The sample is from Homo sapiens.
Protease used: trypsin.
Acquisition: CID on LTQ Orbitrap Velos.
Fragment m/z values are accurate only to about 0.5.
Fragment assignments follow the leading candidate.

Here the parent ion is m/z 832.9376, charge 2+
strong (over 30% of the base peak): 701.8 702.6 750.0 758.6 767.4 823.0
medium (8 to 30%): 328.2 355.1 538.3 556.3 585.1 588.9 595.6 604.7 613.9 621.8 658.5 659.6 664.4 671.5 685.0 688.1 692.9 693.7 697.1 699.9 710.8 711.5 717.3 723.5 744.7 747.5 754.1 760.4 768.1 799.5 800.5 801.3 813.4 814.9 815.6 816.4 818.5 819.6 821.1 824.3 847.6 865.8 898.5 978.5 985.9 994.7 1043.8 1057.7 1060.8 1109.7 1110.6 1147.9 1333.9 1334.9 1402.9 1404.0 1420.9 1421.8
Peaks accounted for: 847.6 = y8, 994.7 = y9, 1109.7 = y10, 556.3 = b5, 671.5 = b6, 818.5 = b7, 1060.8 = b9, 1333.9 = b12, 1420.9 = b13, 1421.8 = y13-17, 800.5 = b7-18, 1402.9 = b13-18, 758.6 = b14-18^2, 767.4 = b14^2 or y14-18^2, 824.3 = precursor-18^2, 801.3 = b7-18 isotope, 819.6 = b7 isotope, 1110.6 = y10 isotope, 1334.9 = b12 isotope, 1404.0 = b13-18 isotope
Sequences that fit: {"LLTEVDFNKSDASLL": "99%"}
Mods: none
Molecular formula: C74H121N17O26
Calculated monoisotopic mass: 1663.8669 Da
Precursor mass error: -3.7 ppm
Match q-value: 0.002
Source protein: RecQ-like DNA helicase BLM (BLM, P54132)